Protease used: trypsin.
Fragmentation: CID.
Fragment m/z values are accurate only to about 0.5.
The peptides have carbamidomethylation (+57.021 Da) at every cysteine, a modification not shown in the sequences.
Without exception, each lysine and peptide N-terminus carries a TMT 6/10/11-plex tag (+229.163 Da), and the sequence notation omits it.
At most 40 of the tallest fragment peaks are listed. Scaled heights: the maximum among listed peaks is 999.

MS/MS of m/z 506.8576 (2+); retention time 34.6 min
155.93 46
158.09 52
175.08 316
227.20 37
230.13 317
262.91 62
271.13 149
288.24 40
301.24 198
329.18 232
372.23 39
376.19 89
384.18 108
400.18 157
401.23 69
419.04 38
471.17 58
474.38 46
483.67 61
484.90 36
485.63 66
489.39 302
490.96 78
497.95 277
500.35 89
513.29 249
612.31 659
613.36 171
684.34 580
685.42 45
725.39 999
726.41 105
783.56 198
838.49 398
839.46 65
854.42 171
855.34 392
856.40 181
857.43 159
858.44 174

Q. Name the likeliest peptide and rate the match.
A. VALVLLR - 0.99

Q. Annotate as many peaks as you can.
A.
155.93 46 ?
158.09 52 y(1)-NH3
175.08 316 y(1)
227.20 37 ?
230.13 317 ?
262.91 62 ?
271.13 149 y(2)-NH3
288.24 40 y(2)
301.24 198 a(1)
329.18 232 b(1)
372.23 39 a(2)
376.19 89 ?
384.18 108 y(3)-NH3
400.18 157 b(2)
401.23 69 y(3)
419.04 38 ?
471.17 58 ?
474.38 46 ?
483.67 61 ?
484.90 36 ?
485.63 66 ?
489.39 302 ?
490.96 78 ?
497.95 277 parent-H2O²⁺
500.35 89 y(4)
513.29 249 b(3)
612.31 659 b(4)
613.36 171 y(5)
684.34 580 y(6)
685.42 45 y(6) M+1
725.39 999 b(5)
726.41 105 b(5) M+1
783.56 198 ?
838.49 398 b(6)
839.46 65 b(6) M+1
854.42 171 ?
855.34 392 ?
856.40 181 ?
857.43 159 ?
858.44 174 ?

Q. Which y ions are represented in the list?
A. y1, y2, y3, y4, y5 and y6.

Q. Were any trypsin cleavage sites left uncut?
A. No missed sites.